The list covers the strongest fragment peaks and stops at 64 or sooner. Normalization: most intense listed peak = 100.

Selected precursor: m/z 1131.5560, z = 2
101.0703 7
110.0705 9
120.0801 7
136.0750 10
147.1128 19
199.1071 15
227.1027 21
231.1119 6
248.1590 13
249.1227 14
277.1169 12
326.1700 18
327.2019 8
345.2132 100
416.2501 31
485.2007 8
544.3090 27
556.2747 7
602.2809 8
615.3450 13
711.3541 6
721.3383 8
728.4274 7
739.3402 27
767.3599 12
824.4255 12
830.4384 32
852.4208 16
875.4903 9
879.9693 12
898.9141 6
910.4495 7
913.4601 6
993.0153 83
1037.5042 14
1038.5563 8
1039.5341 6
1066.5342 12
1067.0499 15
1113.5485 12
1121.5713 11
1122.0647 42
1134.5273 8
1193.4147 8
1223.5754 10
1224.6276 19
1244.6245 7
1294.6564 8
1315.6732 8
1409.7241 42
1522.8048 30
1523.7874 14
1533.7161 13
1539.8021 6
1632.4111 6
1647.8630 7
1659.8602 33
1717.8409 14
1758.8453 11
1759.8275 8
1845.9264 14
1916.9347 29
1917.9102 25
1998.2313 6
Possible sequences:
#1 EFPEVHLGQWYFIAGAAPTK selected as M+1: fairly high, 90%
Matched intensity: 78%
Protein: Apolipoprotein M (APOM, O95445)
Position in protein: 38-57
Organism: Homo sapiens
Observed mass: 2261.097 Da (M+1 peak)
Ion assignments: imm. Q 101.07, imm. H 110.07, imm. F 120.08, imm. Y 136.08, y(1) 147.11, PT internal 199.11, PE internal 227.10, y(2) 248.16, a(2) 249.12, b(2) 277.12, PEV internal 326.17, y(3)-H2O 327.20, y(3) 345.21, y(4) 416.25, b(4)-H2O 485.20, y(6) 544.31, b(5) 602.28, y(7) 615.35, b(6)-H2O 721.34, y(8) 728.43, b(6) 739.34, b(12)++ 767.36, a(7) 824.43, y(15)++ 830.44, b(7) 852.42, y(9) 875.49, y(16)++ 879.97, y(18)++ 993.02, b(9) 1037.50, y(10) 1038.56, precursor-H2O++ 1122.06, b(10) 1223.58, y(11) 1224.63, y(13) 1409.72, y(14) 1522.80, b(12) 1533.72, y(15) 1659.86, b(14) 1717.84, b(17) 1916.93

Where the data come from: Species sampled: Homo sapiens. Digestion: trypsin. Fragmented by HCD.